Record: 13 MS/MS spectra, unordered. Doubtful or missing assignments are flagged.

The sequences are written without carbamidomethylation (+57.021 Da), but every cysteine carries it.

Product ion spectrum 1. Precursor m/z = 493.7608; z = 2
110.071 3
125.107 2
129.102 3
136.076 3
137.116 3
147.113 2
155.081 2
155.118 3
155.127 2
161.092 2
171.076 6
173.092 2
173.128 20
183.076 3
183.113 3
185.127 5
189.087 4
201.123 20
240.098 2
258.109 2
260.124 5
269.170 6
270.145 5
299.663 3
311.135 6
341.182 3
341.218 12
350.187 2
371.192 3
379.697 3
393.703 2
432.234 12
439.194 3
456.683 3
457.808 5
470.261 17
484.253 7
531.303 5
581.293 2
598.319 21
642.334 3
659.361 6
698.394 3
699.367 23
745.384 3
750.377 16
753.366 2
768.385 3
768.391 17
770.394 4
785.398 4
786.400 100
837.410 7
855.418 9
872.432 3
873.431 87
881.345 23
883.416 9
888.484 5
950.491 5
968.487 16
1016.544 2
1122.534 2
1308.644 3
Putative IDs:
1. LSSTQEGVR[Label:13C(6)15N(4)] | 0.99
Modifications: a heavy SILAC label on R9
Error: +0.3 ppm
Fragment matches:
mz,ion
185.13,y1
341.22,y3
470.26,y4
598.32,y5
299.66,y5++
699.37,y6
350.19,y6++
786.40,y7
393.70,y7++
873.43,y8
201.12,b2
581.29,y5-NH3
341.18,y6-H2O++
768.39,y7-H2O
855.42,y8-H2O
183.11,b2-H2O
270.15,b3-H2O
371.19,b4-H2O
173.13,a2
161.09,internal ST-CO
171.08,internal ST-H2O
189.09,internal ST
240.10,internal QE-H2O
258.11,internal QE

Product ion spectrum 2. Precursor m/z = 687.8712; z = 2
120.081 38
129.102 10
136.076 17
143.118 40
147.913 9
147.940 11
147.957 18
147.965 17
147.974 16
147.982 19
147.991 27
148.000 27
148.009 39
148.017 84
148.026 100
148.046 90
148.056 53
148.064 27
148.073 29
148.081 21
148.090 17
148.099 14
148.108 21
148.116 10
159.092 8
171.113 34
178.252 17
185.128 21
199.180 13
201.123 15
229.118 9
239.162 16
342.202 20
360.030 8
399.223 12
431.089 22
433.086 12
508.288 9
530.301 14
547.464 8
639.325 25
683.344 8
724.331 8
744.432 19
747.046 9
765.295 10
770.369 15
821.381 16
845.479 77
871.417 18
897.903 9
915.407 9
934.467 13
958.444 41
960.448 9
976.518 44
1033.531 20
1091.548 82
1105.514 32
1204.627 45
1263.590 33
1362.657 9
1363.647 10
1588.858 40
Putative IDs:
1. VALDMTTLTIMR[Label:13C(6)15N(4)] | 0.99
Modifications: a heavy SILAC label on R12
Error: -0.6 ppm
Fragment matches:
mz,ion
185.13,y1
530.30,y4
744.43,y6
845.48,y7
976.52,y8
1091.55,y9
1204.63,y10
171.11,b2
399.22,b4
143.12,a2

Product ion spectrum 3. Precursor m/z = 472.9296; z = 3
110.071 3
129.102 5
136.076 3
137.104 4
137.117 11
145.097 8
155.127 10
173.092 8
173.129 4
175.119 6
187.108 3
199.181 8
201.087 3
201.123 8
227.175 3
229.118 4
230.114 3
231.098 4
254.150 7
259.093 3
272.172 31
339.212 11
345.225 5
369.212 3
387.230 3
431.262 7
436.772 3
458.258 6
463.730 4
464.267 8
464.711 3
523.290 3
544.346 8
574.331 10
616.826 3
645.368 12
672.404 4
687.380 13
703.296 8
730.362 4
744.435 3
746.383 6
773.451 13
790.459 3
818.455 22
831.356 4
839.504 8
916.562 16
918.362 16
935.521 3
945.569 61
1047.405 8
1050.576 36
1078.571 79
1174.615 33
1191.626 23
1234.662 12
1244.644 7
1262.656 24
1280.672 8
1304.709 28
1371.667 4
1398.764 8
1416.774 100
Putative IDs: none found

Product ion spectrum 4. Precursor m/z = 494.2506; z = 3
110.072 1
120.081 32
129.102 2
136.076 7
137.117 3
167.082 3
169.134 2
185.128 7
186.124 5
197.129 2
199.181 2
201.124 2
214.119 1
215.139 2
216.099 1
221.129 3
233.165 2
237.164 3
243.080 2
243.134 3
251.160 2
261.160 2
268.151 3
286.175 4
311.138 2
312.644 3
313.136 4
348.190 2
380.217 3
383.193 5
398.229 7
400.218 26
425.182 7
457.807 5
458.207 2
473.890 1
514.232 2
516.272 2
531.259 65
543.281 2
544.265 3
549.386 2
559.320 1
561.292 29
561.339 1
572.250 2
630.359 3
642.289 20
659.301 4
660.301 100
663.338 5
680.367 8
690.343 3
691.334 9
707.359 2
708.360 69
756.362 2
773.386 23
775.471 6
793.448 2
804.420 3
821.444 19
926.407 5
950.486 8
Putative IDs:
1. K[Label:13C(6)15N(2)]NFYFLEMNTR[Label:13C(6)15N(4)] | 0.99
Modifications: a heavy SILAC label on K1 and a heavy SILAC label on R11
Error: +0.0 ppm
Fragment matches:
mz,ion
185.13,y1
286.18,y2
400.22,y3
531.26,y4
660.30,y5
773.39,y6
251.16,b2
398.23,b3
561.29,b4
708.36,b5
821.44,b6
950.49,b7
383.19,y3-NH3
514.23,y4-NH3
642.29,y5-H2O
756.36,y6-NH3
380.22,b3-H2O
543.28,b4-H2O
544.27,b4-NH3
690.34,b5-H2O
691.33,b5-NH3
804.42,b6-NH3
680.37,a5
793.45,a6
215.14,internal LE-CO
216.10,internal NT
233.17,internal FL-CO
243.13,internal LE
261.16,internal FL
311.14,internal FY
425.18,internal NFY
458.21,internal FYF
572.25,internal NFYF
120.08,immonium F
136.08,immonium Y

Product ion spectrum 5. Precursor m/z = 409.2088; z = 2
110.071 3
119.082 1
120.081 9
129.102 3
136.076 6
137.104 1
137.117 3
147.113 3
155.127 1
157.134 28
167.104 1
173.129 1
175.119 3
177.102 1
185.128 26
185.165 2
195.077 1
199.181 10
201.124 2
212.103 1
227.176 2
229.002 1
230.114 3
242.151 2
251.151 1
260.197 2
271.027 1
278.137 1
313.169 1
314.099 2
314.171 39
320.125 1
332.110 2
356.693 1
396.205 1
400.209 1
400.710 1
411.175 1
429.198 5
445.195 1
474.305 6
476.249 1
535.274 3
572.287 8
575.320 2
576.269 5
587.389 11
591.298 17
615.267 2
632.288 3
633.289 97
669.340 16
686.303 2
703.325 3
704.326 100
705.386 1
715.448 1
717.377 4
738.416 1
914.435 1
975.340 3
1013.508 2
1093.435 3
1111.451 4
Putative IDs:
1. IAGFDER[Label:13C(6)15N(4)] | 0.99
Modifications: a heavy SILAC label on R7
Error: +3.1 ppm
Fragment matches:
mz,ion
314.17,y2
429.20,y3
576.27,y4
704.33,y6
185.13,b2
242.15,b3
633.29,b6
157.13,a2
320.13,internal GFD
120.08,immonium F

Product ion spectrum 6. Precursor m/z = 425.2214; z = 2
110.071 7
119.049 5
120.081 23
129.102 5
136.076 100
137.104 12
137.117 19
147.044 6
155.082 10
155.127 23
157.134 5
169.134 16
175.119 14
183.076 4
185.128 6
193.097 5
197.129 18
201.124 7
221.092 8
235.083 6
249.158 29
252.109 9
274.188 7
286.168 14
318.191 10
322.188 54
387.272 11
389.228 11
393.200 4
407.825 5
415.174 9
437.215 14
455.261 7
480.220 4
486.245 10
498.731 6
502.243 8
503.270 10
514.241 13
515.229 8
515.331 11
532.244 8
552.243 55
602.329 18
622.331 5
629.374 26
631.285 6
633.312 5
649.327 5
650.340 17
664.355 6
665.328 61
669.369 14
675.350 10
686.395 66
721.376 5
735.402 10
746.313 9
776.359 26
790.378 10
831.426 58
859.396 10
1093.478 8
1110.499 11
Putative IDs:
1. QAFNAYK[Label:13C(6)15N(2)] | 0.98
Modifications: a heavy SILAC label on K7
Error: +1.2 ppm
Fragment matches:
mz,ion
155.13,y1
318.19,y2
389.23,y3
503.27,y4
650.34,y5
721.38,y6
137.12,y1-H2O
486.25,y4-NH3
633.31,y5-NH3
183.08,b2-NH3
514.24,b5-H2O
515.23,b5-NH3
120.08,immonium F
136.08,immonium Y

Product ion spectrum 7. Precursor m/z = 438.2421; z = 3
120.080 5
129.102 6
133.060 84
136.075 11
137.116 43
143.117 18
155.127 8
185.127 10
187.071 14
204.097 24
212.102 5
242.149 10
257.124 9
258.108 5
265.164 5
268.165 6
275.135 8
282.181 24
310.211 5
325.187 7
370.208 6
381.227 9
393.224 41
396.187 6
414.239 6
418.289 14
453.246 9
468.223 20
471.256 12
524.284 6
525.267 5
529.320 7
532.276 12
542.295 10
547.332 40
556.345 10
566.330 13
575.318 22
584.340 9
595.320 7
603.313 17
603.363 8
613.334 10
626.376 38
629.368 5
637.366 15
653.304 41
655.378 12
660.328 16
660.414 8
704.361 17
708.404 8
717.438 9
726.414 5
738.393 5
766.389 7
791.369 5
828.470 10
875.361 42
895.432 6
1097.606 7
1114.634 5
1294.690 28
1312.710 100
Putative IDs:
1. R[Label:13C(6)15N(4)]WDQGLEK[Label:13C(6)15N(2)]PR[Label:13C(6)15N(4)] | 0.99
Modifications: a heavy SILAC label on R1, a heavy SILAC label on K8 and a heavy SILAC label on R10
Error: +0.2 ppm
Fragment matches:
mz,ion
185.13,y1
282.18,y2
418.29,y3
547.33,y4
660.41,y5
717.44,y6
468.22,b3
653.30,b5
766.39,b6
895.43,b7
529.32,y4-H2O
265.16,y4-H2O++
828.47,y7-NH3
738.39,a6
1312.71,precursor

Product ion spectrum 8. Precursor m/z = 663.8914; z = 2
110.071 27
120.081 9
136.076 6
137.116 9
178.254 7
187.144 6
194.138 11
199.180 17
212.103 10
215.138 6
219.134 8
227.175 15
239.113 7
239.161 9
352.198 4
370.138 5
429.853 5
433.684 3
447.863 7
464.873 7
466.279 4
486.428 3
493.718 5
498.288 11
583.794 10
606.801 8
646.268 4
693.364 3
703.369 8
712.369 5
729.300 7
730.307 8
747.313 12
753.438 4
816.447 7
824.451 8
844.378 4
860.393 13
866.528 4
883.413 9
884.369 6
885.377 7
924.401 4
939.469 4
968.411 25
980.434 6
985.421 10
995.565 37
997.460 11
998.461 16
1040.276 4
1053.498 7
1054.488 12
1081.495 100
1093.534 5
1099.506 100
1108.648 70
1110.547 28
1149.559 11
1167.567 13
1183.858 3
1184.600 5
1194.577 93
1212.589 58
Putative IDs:
1. GK[Label:13C(6)15N(2)]VPVTYLELLS | 0.45
Fragment matches:
mz,ion
219.13,y2
194.14,b2
753.44,b7
866.53,b8
995.57,b9
498.29,b9++
1108.65,b10
136.08,immonium Y

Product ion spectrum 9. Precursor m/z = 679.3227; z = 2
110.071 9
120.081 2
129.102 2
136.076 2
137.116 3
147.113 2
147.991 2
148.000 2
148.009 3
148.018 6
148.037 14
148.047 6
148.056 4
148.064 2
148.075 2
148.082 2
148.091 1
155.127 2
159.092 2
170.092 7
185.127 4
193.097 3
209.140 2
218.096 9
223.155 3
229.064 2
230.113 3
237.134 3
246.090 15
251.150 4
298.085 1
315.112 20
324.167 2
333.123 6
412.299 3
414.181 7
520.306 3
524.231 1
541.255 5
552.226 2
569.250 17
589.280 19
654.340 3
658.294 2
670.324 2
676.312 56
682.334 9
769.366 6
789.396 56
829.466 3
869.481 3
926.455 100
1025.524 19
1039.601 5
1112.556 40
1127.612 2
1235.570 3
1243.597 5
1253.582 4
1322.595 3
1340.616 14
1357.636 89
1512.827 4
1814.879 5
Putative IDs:
1. NMSVHLSPCFR[Label:13C(6)15N(4)] | 0.99
Modifications: a heavy SILAC label on R11
Error: +0.2 ppm
Fragment matches:
mz,ion
185.13,y1
589.28,y4
676.31,y5
789.40,y6
926.46,y7
1025.52,y8
1112.56,y9
1243.60,y10
246.09,b2
333.12,b3
569.25,b5
682.33,b6
769.37,b7
229.06,b2-NH3
315.11,b3-H2O
414.18,b4-H2O
552.23,b5-NH3
218.10,a2
541.26,a5
654.34,a6
670.32,precursor-H2O++
1357.64,precursor
209.14,internal VH-CO
223.16,internal HL-CO
237.13,internal VH
251.15,internal HL
324.17,internal SVH
110.07,immonium H
120.08,immonium F

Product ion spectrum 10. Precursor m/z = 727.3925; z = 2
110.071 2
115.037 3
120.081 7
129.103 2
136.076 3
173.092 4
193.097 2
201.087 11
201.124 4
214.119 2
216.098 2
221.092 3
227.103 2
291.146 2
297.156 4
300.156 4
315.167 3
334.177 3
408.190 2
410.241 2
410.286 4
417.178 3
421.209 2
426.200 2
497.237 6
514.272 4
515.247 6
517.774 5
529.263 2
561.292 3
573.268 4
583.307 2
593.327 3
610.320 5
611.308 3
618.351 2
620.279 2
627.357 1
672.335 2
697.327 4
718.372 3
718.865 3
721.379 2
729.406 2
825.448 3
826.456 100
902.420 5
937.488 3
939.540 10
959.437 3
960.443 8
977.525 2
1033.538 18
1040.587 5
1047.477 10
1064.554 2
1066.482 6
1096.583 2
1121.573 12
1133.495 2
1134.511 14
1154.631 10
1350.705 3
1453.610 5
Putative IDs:
1. AEVNTIPGFDGVVK[Label:13C(6)15N(2)] | 0.99
Modifications: a heavy SILAC label on K14
Error: +0.0 ppm
Fragment matches:
mz,ion
410.29,y4
729.41,y7
826.46,y8
939.54,y9
1040.59,y10
1154.63,y11
627.36,y12++
201.09,b2
300.16,b3
515.25,b5
618.35,y12-H2O++
497.24,b5-H2O
610.32,b6-H2O
611.31,b6-NH3
173.09,a2
214.12,internal VN
216.10,internal NT
297.16,internal VNT-H2O
315.17,internal VNT
417.18,internal PGFD
573.27,internal PGFDGV
120.08,immonium F

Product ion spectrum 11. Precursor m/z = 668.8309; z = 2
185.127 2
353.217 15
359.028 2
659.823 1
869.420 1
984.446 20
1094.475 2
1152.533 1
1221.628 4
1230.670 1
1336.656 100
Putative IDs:
1. DISCLNR[Label:13C(6)15N(4)]DPAR[Label:13C(6)15N(4)] | 0.90
Modifications: a heavy SILAC label on R7 and a heavy SILAC label on R11
Error: +0.3 ppm
Fragment matches:
mz,ion
185.13,y1
353.22,y3
1221.63,y10
869.42,b7
984.45,b8
1152.53,b10
659.82,precursor-H2O++
1336.66,precursor

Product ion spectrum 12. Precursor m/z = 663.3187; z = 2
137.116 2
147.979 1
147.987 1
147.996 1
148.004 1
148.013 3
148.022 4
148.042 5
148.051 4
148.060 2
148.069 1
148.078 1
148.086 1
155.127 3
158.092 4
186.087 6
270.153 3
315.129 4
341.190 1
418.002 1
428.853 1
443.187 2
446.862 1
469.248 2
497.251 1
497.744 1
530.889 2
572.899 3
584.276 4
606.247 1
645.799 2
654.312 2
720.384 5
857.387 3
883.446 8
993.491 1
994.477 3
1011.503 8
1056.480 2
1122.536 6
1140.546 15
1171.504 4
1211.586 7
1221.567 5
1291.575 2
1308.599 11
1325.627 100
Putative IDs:
1. NAEQYK[Label:13C(6)15N(2)]DQADK[Label:13C(6)15N(2)] | 0.99
Modifications: a heavy SILAC label on K6 and a heavy SILAC label on K11
Error: -0.1 ppm
Fragment matches:
mz,ion
155.13,y1
270.15,y2
341.19,y3
469.25,y4
584.28,y5
720.38,y6
883.45,y7
1011.50,y8
1140.55,y9
1211.59,y10
186.09,b2
315.13,b3
443.19,b4
606.25,b5
857.39,b7
1056.48,b9
1171.50,b10
137.12,y1-H2O
993.49,y8-H2O
994.48,y8-NH3
497.25,y8-H2O++
497.74,y8-NH3++
1122.54,y9-H2O
158.09,a2
654.31,precursor-H2O++
1325.63,precursor

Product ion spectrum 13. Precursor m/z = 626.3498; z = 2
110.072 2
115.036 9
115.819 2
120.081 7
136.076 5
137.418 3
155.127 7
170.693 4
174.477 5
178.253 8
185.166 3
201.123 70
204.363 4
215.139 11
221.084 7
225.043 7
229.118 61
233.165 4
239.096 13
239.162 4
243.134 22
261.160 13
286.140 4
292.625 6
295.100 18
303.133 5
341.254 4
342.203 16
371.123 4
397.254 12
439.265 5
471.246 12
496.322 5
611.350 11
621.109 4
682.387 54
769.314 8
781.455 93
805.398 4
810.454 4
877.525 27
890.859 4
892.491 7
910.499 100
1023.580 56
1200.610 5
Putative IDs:
1. DLLEVADVLEK[Label:13C(6)15N(2)] | 0.99
Modifications: a heavy SILAC label on K11
Error: +0.1 ppm
Fragment matches:
mz,ion
155.13,y1
397.25,y3
496.32,y4
611.35,y5
682.39,y6
781.46,y7
910.50,y8
1023.58,y9
229.12,b2
342.20,b3
471.25,b4
892.49,y8-H2O
201.12,a2
215.14,internal LE-CO
243.13,internal LE
286.14,internal VAD

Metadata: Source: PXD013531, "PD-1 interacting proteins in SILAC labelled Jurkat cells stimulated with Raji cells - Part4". Species of origin: Homo sapiens. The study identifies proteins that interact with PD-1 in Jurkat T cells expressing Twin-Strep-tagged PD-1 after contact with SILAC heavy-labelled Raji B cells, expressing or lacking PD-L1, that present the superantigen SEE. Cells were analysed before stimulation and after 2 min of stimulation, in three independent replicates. Enzyme used for proteolysis: trypsin. Source instrument: Orbitrap Fusion Lumos. The software merged each recognised isotope cluster into one peak at charge 1.